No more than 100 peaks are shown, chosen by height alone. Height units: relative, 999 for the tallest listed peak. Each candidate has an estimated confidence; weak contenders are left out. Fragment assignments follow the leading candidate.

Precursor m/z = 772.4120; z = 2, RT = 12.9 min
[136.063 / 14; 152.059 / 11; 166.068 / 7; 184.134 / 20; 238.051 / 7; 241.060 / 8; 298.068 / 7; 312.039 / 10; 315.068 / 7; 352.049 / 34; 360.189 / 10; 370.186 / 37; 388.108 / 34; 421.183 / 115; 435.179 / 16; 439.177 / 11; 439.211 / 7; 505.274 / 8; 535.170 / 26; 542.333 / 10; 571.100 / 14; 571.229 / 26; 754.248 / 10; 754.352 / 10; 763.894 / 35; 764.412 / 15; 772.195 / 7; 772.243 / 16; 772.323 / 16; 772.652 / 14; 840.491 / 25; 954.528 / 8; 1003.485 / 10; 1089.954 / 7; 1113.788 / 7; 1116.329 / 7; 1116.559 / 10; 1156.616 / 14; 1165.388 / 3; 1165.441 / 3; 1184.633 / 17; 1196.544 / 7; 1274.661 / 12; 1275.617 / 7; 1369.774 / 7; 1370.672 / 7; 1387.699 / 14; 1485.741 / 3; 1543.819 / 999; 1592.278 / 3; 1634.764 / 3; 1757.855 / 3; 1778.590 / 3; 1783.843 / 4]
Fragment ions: 1003.485 [y9+], 1116.559 [y10+ +I], 1387.699 [y13+ +LAS], 840.491 [b8+], 954.528 [b9+ +N], 1184.633 [b11+ +TE], 1370.672 [y13-NH3+], 763.894 [precursor-NH3++], 1543.819 [precursor+]
Proposed sequence: RLASIGLENTEANR
Confidence: 0.90
Modifications: none
Molecular formula: C63H110N22O23
Matched intensity: 64%
Cleavages seen: 6 of 13
Residues the ladder does not order: L2-S4, G6-E8, T10-E11, A12-R14

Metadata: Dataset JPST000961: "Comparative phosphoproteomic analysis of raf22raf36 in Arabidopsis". Organism: Arabidopsis thaliana. Phosphopeptide-enriched protein digests from Arabidopsis plants analysed by LC-MS/MS on a TripleTOF 5600. Digest: trypsin. Measurements were performed with TripleTOF 5600 as the instrument.